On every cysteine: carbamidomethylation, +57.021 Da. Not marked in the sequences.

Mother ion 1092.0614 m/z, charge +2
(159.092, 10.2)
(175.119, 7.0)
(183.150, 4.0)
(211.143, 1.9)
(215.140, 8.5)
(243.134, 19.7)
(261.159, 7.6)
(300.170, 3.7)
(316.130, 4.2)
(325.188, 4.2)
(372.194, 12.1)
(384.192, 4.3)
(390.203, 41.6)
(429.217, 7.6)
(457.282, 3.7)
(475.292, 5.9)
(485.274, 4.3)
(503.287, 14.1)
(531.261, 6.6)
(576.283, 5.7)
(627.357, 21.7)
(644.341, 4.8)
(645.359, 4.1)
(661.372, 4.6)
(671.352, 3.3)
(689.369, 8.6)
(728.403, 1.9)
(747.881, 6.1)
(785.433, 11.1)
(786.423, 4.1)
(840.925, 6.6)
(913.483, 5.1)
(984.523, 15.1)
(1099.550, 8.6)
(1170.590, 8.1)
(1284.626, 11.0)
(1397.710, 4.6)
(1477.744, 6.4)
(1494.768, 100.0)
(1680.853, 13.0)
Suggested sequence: ELFLWPINADAQGTPQQVR (0.99)
Modifications: none; Chemical formula: C99H151N27O29; Monoisotopic mass: 2182.1171 Da; Cleavages seen: 14 of 18; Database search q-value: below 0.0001; Source protein: Periplasmic solute binding protein (Pden_1259, A1B1H0); Residues: 210-228; Protein's organism: Paracoccus denitrificans; Precursor neutral mass: 2182.108 Da; Order not fixed by the main ion series: E1-L2, P15-V18
Matched peaks:
- 175.119: y1
- 627.357: y5
- 728.403: y6
- 785.433: y7
- 913.483: y8
- 984.523: y9
- 1099.550: y10
- 1170.590: y11
- 1284.626: y12
- 1397.710: y13
- 1494.768: y14
- 747.881: y14^2+
- 1680.853: y15
- 840.925: y15^2+
- 243.134: b2
- 390.203: b3
- 503.287: b4
- 689.369: b5
- 786.423: b6
- 1477.744: y14-NH3
- 372.194: b3-H2O
- 485.274: b4-H2O
- 671.352: b5-H2O
- 215.140: a2
- 475.292: a4
- 661.372: a5
- 183.150: internal-PI-CO
- 211.143: internal-PI
- 261.159: internal-LF
- 300.170: internal-LW
- 325.188: internal-PIN
- 159.092: immonium W

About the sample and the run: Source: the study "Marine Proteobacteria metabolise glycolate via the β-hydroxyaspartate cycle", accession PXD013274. organism=Paracoccus denitrificans PD1222. Recorded for this sample: strain: PD1222; material: cells; time: mid-exponential phase; extract: SDS lysate, tryptic peptides (SP3). Proteins were digested with trypsin. Instrument | Q Exactive.